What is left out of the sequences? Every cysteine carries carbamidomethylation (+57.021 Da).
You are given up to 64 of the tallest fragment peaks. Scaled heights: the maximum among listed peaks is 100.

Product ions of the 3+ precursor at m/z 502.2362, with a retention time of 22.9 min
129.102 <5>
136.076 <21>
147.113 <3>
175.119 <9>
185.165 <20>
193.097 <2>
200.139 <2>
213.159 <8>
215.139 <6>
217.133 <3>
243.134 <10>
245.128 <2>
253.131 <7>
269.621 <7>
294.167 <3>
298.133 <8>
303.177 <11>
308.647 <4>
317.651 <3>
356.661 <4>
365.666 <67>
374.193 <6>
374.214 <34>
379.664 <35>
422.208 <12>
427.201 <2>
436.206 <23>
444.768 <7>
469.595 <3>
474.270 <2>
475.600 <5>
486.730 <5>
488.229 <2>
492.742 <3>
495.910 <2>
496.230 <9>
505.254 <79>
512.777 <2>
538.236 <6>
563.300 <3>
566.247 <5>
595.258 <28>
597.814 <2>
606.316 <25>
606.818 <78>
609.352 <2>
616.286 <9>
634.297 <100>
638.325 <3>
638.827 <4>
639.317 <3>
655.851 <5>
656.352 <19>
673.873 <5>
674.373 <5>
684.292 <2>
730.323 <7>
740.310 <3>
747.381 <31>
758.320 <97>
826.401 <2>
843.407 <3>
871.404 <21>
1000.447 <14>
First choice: RHEDGYLEMAQR
Est. probability: 99%
Could also be: none found
Theoretical neutral mass: 1503.6889 Da | Error: -1.4 ppm | Bond coverage: 9 of 11 | Residues the ladder does not order: R1-H2, E3-D4
Peak annotations: immonium Y at 136.076; y1 at 175.119; int. LE-CO at 215.139; int. LE at 243.134; y4++ at 253.131; b4++ at 269.621; b2 at 294.167; b5++ at 298.133; y2 at 303.177; y5-H2O++ at 308.647; y5++ at 317.651; y6++ at 374.193; y3 at 374.214; b6++ at 379.664; b7-H2O++ at 427.201; b7++ at 436.206; y4-NH3 at 488.229; prec-H2O+++ at 496.230; y4 at 505.254; b4 at 538.236; b9++ at 566.247; b5 at 595.258; y5-H2O at 616.286; y5 at 634.297; a6 at 730.323; b6-H2O at 740.310; y6 at 747.381; b6 at 758.320; a7 at 843.407; b7 at 871.404; b8 at 1000.447

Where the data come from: Recorded for this sample: run type: standard. For these spectra the fragmentation method was HCD. Sample: chemically synthesised peptides.